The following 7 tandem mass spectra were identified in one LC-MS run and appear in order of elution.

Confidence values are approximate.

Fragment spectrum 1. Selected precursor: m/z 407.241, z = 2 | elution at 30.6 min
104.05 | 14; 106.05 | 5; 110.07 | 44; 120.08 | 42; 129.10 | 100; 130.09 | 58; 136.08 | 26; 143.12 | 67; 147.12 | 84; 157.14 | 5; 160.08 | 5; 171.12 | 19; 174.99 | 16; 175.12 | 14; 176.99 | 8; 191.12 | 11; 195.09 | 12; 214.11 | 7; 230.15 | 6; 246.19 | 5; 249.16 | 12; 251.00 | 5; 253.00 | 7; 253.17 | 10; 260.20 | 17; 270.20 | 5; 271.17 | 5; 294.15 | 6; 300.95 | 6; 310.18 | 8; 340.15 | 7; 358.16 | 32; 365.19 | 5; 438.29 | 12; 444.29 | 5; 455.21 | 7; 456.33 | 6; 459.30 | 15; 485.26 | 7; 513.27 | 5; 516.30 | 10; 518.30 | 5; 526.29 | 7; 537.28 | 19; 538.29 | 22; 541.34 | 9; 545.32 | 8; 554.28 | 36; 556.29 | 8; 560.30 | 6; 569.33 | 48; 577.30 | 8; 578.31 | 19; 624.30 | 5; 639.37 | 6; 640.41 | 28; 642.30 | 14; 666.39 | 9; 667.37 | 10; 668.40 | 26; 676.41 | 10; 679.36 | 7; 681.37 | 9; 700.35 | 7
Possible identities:
* HGYPVLK, probability 98%
Modifications: none | Explained intensity: 43% | From protein: Aminomethyltransferase (gcvT, A0A2X0S375) | Protein positions: 298-304
Peak labels: 129.10 (y1-H2O); 147.12 (y1); 130.09 (y1-NH3); 110.07 (immonium H); 554.28 (b5); 358.16 (b3); 136.08 (immonium Y); 260.20 (y2); 195.09 (b2); 676.41 (y6); 667.37 (b6); 526.29 (a5); 340.15 (b3-H2O); 455.21 (b4); 456.33 (y4); 639.37 (a6)

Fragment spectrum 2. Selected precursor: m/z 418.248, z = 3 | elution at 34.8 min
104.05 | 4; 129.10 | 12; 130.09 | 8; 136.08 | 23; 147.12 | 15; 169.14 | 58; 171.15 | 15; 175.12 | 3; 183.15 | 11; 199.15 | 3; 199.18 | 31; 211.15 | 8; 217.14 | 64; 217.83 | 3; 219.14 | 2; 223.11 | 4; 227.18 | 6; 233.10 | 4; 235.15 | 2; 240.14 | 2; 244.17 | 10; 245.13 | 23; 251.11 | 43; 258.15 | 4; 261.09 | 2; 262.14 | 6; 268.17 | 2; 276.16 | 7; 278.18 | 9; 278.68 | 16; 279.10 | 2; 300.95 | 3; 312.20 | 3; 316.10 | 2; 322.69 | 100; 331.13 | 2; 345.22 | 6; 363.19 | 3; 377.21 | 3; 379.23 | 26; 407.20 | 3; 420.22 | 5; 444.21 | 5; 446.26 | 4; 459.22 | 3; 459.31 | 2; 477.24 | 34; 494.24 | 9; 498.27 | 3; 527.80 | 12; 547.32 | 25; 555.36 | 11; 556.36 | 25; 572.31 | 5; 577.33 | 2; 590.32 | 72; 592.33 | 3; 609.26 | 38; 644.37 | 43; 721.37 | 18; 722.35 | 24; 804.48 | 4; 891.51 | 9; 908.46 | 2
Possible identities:
* VVYSAGRPYLK, probability 90%
Modifications: none | Explained intensity: 12%
Peak labels: 136.08 (immonium Y); 171.15 (a2); 147.12 (y1); 129.10 (y1-H2O); 527.80 (y9^2); 891.51 (y8); 130.09 (y1-NH3); 804.48 (y7); 446.26 (y8^2); 199.15 (b2); 577.33 (y10^2)

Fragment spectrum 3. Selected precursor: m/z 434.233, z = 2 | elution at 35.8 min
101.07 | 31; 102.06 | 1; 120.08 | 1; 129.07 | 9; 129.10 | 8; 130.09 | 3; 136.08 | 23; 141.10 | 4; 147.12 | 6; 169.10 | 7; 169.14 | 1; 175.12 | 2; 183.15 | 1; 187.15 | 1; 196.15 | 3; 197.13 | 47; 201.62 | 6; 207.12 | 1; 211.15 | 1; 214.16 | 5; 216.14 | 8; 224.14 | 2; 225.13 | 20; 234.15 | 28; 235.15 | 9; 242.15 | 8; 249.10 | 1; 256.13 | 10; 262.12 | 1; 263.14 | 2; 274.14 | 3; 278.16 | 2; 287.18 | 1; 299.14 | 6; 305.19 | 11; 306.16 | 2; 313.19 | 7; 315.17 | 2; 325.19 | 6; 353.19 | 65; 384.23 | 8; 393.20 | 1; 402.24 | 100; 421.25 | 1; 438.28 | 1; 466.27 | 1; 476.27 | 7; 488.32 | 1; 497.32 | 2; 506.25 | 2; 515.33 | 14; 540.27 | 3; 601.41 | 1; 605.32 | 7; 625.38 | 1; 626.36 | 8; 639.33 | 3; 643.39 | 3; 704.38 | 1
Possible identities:
* YVVAEMR, probability 90%
Modifications: none | Explained intensity: 9% | From protein: Phosphoglucosamine mutase (glmM, A0A1D2JTH2) | Protein positions: 312-318
Peak labels: 136.08 (immonium Y); 235.15 (a2); 605.32 (y5); 506.25 (y4); 175.12 (y1); 263.14 (b2); 306.16 (y2); 102.06 (immonium E)

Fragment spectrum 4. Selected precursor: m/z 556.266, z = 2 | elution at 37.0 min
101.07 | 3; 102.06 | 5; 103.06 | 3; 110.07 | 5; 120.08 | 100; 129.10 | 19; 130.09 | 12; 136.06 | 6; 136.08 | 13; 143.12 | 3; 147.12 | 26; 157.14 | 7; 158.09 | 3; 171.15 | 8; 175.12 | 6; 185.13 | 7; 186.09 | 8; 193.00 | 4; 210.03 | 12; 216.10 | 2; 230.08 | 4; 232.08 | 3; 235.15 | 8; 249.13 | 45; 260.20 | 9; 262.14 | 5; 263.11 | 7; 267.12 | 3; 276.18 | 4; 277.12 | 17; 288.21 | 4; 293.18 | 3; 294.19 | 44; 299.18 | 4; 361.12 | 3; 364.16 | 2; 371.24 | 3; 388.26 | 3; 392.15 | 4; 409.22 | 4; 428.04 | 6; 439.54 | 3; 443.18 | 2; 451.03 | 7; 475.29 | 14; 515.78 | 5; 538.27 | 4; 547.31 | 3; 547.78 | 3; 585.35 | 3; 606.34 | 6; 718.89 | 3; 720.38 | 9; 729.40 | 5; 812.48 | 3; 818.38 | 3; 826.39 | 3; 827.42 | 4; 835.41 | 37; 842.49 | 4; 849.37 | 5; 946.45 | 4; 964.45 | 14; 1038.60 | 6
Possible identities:
* FEDNMSQIK, probability 99%
Modifications: none | Explained intensity: 59% | From protein: Uncharacterized protein (CNY62_02905, A0A291BW23) | Protein positions: 372-380
Peak labels: 120.08 (immonium F); 249.13 (a2); 835.41 (y7); 147.12 (y1); 129.10 (y1-H2O); 277.12 (b2); 475.29 (y4); 964.45 (y8); 130.09 (y1-NH3); 720.38 (y6); 260.20 (y2); 606.34 (y5); 102.06 (immonium E); 946.45 (y8-H2O); 230.08 (int. DN); 392.15 (b3); 818.38 (y7-NH3); 371.24 (y3-NH3); 361.12 (int. DNM); 388.26 (y3); 101.07 (immonium Q); 216.10 (int. SQ); 364.16 (a3)

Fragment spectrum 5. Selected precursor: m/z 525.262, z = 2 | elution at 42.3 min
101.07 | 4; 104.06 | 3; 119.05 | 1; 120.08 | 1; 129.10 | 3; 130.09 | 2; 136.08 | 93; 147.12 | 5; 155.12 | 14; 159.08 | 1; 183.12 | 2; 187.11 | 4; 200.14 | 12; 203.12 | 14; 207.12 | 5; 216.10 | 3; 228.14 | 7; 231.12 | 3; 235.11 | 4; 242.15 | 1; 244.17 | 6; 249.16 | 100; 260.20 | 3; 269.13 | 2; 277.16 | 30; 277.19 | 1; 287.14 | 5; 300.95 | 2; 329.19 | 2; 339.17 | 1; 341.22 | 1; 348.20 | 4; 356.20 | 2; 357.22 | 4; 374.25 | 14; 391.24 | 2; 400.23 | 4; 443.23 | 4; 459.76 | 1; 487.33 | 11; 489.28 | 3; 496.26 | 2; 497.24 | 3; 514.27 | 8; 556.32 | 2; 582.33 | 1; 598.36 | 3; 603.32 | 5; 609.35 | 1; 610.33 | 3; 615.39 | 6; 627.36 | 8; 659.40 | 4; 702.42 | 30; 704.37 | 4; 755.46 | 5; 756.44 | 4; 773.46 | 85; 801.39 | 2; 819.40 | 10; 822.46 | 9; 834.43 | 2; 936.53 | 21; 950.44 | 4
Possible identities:
* VMDTPDFPK, probability 90%
Modifications: none | Explained intensity: 10% | From protein: NAD(P)-dependent oxidoreductase (BTBSAS_10138, A0A1D2LC33) | Protein positions: 113-121
Peak labels: 203.12 (a2); 819.40 (y7); 244.17 (y2); 147.12 (y1); 603.32 (y5); 950.44 (y8); 704.37 (y6); 129.10 (y1-H2O); 231.12 (b2); 104.06 (immonium M); 130.09 (y1-NH3); 391.24 (y3); 801.39 (y7-H2O); 120.08 (immonium F)
Probable co-eluting peptide: LYASQLNIK (2+), giving 260.20 (y2); 277.16 (b2); 348.20 (b3); 374.25 (y3); 487.33 (y4); 615.39 (y5); 702.42 (y6); 773.46 (y7); 936.53 (y8)

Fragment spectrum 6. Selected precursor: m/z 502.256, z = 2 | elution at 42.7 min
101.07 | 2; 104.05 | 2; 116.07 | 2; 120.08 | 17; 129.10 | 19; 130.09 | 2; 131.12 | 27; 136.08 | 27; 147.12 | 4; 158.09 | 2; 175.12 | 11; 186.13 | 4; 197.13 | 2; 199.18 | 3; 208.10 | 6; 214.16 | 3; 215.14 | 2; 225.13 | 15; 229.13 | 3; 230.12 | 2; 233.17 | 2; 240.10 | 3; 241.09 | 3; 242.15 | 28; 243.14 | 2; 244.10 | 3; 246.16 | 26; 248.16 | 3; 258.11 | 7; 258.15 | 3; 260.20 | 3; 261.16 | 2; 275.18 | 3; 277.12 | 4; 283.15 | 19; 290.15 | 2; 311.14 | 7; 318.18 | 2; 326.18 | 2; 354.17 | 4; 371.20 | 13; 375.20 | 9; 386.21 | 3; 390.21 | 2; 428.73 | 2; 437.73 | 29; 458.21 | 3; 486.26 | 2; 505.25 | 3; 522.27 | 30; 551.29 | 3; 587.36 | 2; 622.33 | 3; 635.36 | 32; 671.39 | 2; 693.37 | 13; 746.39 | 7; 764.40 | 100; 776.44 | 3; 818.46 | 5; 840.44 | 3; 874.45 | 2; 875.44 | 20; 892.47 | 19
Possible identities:
* YFAAFEQK, probability 99%
Modifications: none | Explained intensity: 22%
Peak labels: 136.08 (immonium Y); 283.15 (a2); 129.10 (y1-H2O); 120.08 (immonium F); 693.37 (y6); 311.14 (b2); 147.12 (y1); 622.33 (y5); 840.44 (y7); 275.18 (y2); 258.15 (y2-NH3); 551.29 (y4); 386.21 (y3-H2O); 130.09 (y1-NH3); 101.07 (immonium Q)

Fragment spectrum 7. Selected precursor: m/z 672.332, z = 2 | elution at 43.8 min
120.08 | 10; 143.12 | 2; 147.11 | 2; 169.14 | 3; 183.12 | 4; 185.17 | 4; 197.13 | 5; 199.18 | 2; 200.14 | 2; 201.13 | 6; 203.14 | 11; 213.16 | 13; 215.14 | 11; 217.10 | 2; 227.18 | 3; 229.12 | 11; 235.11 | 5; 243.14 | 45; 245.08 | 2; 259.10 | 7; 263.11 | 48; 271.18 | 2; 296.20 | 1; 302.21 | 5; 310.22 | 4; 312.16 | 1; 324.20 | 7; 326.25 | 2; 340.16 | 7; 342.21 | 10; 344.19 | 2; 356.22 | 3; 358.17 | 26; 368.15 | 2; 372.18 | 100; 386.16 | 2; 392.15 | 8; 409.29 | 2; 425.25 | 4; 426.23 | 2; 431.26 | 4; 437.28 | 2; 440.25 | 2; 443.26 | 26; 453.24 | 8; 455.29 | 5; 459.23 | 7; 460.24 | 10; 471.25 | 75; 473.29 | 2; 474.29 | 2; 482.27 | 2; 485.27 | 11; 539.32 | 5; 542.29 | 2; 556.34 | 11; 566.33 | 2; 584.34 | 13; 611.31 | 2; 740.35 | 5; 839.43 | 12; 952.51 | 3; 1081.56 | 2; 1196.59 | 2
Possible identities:
* FDEIVEETYAK, probability 90%
Modifications: none | Explained intensity: 18%
Peak labels: 263.11 (b2); 839.43 (y7); 120.08 (immonium F); 392.15 (b3); 201.13 (y2-NH3); 740.35 (y6); 235.11 (a2); 952.51 (y8); 1081.56 (y9); 611.31 (y5); 482.27 (y4); 147.11 (y1); 200.14 (y2-H2O); 1196.59 (y10)

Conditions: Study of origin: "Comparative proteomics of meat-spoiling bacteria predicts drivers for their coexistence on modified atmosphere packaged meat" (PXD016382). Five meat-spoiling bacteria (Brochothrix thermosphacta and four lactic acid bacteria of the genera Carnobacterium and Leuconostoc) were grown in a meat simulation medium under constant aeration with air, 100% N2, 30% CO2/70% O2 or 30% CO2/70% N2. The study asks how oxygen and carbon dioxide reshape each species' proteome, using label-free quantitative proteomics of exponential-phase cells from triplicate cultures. Sample details: material: bacterial cells; medium: meat simulation medium; time: exponential growth phase. The enzyme used for digestion was trypsin. The instrument in this experiment was Q Exactive HF-X; ions were fragmented by HCD.